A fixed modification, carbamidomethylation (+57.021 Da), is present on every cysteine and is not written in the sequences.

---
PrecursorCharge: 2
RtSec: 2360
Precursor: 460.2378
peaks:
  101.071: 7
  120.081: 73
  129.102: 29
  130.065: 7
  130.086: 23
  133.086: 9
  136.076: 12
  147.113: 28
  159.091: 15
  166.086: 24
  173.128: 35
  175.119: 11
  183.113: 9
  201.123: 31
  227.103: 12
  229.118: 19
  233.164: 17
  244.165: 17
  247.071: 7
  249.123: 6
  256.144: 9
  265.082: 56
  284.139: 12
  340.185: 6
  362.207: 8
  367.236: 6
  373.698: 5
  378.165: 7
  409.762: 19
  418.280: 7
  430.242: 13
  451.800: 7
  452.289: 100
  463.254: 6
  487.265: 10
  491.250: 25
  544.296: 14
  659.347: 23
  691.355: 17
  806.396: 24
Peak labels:
- y1, 147.113
- y4, 487.265
- y6, 691.355
- b2, 229.118
- y1-18, 129.102
- y1-17, 130.086
- a2, 201.123
- imm. F, 120.081
- imm. W, 159.091
Possible sequences:
1. IDFGPWGK 98%
Modifications: none
Calculated monoisotopic mass: 918.4600 Da
Error: +1.2 ppm
Share of listed intensity explained: 32%
Cleavages seen: 3 of 7

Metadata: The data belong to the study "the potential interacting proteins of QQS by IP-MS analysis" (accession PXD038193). The material is from Arabidopsis thaliana. The peptides result from digestion with trypsin. Tandem mass spectra were obtained on LTQ by means of HCD fragmentation.